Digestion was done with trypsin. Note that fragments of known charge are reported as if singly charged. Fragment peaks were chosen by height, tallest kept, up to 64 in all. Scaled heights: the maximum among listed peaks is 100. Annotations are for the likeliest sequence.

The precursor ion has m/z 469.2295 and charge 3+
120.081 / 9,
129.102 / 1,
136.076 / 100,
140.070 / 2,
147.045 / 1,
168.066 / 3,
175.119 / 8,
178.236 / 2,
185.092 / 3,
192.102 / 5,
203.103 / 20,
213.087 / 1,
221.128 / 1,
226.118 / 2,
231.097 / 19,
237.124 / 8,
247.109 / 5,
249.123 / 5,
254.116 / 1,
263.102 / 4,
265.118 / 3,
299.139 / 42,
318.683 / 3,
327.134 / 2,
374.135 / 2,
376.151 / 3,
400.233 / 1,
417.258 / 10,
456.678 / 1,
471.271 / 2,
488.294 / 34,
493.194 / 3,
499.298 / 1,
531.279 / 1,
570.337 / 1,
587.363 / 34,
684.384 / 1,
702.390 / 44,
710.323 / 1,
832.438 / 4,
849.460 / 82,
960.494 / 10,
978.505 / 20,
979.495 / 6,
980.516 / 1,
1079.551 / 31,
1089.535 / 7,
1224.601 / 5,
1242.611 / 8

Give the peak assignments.
120.081 immonium F
136.076 immonium Y
175.119 y1
203.103 int. TE-CO
213.087 int. TE-H2O
231.097 int. TE
237.124 int. YT-CO
247.109 int. YT-H2O
263.102 int. FD
265.118 int. YT
299.139 a2
327.134 b2
400.233 y3-NH3
417.258 y3
471.271 y4-NH3
488.294 y4
493.194 int. TEFD
570.337 y5-NH3
587.363 y5
684.384 y6-H2O
702.390 y6
832.438 y7-NH3
849.460 y7
960.494 y8-H2O
978.505 y8
1079.551 y9
1224.601 y10-H2O
1242.611 y10

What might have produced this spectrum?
{"YYTEFDVANKR": "99%"}

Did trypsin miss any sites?
Yes: after K10 (1 in all).

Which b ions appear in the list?
b2.

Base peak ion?
The ion immonium Y gives the peak at m/z 136.076; it corresponds to the immonium ion of tyrosine.